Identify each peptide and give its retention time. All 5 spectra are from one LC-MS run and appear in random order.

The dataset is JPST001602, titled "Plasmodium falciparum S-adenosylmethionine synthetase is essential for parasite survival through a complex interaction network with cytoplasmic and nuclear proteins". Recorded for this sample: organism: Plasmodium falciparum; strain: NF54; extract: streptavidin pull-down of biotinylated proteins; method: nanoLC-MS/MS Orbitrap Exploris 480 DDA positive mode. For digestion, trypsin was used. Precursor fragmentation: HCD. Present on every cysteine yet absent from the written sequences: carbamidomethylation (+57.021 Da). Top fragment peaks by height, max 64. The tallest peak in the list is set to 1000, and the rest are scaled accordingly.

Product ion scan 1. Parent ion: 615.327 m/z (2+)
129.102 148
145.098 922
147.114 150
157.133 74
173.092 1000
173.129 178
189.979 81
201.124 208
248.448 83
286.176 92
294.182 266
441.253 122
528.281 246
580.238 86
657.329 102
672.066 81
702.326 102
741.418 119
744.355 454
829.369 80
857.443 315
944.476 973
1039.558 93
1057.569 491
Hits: {"TALSLSESFFK": 0.99}
Ion assignments: [(173.092, "b2+"), (944.476, "y8+"), (145.098, "a2+"), (1057.569, "y9+"), (744.355, "y6+"), (857.443, "y7+"), (294.182, "y2+"), (528.281, "y4+"), (201.124, "int LS"), (173.129, "int LS-CO"), (147.114, "y1+"), (129.102, "y1-H2O+"), (441.253, "y3+"), (657.329, "y5+"), (1039.558, "y9-H2O+"), (286.176, "b3+")]
Recorded at 35.2 min

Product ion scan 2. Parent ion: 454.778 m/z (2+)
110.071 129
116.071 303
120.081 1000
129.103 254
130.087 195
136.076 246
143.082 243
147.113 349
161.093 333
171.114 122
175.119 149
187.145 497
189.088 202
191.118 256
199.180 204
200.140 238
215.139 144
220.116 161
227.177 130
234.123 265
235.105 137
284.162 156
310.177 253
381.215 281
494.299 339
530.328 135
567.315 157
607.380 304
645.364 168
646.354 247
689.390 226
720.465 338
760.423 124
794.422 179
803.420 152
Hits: {"STLILAYK": 0.99}
Ion assignments: [(147.113, "y1+"), (494.299, "y4+"), (720.465, "y6+"), (161.093, "a2+"), (607.380, "y5+"), (381.215, "y3+"), (129.103, "y1-H2O+"), (310.177, "y2+"), (136.076, "Y immonium"), (189.088, "b2+"), (130.087, "y1-NH3+"), (284.162, "b3-H2O+")]
Recorded at 27.9 min

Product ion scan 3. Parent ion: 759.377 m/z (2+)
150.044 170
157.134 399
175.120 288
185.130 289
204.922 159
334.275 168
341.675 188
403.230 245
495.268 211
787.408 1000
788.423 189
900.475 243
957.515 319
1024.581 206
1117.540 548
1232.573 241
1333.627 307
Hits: {"ALTDCGLGNNVIDR": 0.99}
Ion assignments: [(787.408, "y7+"), (1117.540, "y10+"), (157.134, "a2+"), (957.515, "y9+"), (1333.627, "y12+"), (185.130, "b2+"), (175.120, "y1+"), (403.230, "y3+"), (900.475, "y8+"), (1232.573, "y11+")]
Recorded at 26.1 min

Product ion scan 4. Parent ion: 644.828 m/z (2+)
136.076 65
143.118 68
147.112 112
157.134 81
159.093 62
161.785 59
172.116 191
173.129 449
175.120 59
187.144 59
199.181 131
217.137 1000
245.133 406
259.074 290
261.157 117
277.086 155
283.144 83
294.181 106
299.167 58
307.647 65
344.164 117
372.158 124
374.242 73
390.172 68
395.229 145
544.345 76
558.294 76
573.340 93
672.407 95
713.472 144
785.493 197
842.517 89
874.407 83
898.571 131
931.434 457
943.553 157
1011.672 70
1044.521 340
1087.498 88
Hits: {"MIIGGGMAYTFK": 0.99}
Ion assignments: [(217.137, "a2+"), (931.434, "y9+"), (245.133, "b2+"), (1044.521, "y10+"), (395.229, "y3+"), (147.112, "y1+"), (294.181, "y2+"), (874.407, "y8+"), (558.294, "y4+"), (136.076, "Y immonium")]
Recorded at 33.0 min

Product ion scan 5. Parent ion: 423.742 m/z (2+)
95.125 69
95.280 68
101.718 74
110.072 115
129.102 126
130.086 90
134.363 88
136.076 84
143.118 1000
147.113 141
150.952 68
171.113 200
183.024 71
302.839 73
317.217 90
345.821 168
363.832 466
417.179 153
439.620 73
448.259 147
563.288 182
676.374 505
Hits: {"GILDMGIK": 0.99}
Ion assignments: [(143.118, "a2+"), (676.374, "y6+"), (171.113, "b2+"), (563.288, "y5+"), (417.179, "int LDMG"), (448.259, "y4+"), (147.113, "y1+"), (129.102, "y1-H2O+"), (130.086, "y1-NH3+"), (317.217, "y3+")]
Recorded at 31.1 min